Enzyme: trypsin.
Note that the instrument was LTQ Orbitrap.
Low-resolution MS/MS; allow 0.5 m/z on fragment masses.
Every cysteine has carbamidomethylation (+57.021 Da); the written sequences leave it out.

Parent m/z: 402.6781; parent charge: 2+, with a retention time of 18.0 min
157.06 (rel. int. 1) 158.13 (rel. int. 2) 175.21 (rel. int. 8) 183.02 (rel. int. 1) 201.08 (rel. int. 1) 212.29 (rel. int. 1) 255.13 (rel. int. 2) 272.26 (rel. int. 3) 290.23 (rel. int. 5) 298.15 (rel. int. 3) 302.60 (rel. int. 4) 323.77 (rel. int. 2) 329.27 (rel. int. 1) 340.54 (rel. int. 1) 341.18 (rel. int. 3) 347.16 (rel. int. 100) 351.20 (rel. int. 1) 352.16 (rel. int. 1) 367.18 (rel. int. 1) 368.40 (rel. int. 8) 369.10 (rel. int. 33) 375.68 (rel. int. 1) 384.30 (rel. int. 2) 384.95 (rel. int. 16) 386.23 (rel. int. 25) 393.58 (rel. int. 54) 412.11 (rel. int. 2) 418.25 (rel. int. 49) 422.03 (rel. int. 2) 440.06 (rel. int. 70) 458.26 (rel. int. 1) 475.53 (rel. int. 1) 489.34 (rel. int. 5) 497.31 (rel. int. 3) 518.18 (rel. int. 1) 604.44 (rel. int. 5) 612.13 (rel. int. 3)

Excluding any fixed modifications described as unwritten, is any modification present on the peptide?
No reportable modification.

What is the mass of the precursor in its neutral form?
Neutral mass: 803.342 Da; formula: (m/z − 1.00728) × 2.

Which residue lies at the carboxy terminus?
Arginine (R).

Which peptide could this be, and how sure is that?
1. EADAAGDR	0.99

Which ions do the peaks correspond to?
175.21 -> y(1) +R, 290.23 -> y(2) +D, 347.16 -> y(3) +G, 418.25 -> y(4) +A, 489.34 -> y(5) +A, 604.44 -> y(6) +D, 272.26 -> y(2)-H2O, 298.15 -> b(3)-H2O, 497.31 -> b(6)-H2O, 393.58 -> parent-H2O++

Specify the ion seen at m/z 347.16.
You are looking at y(3) at m/z 347.16, which corresponds to the last 3 residues (GDR), charge 1+.

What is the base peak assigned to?
The signal at m/z 347.16 is annotated y(3): the last 3 residues (GDR), charge 1+.

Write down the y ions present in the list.
y1, y2, y3, y4, y5 and y6.

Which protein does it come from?
Major ampullate spidroin 1D variant 1 (MaSp1D1, A0A8X6QZ34), residues 246 to 253 (other genes whose proteins hold it: 2).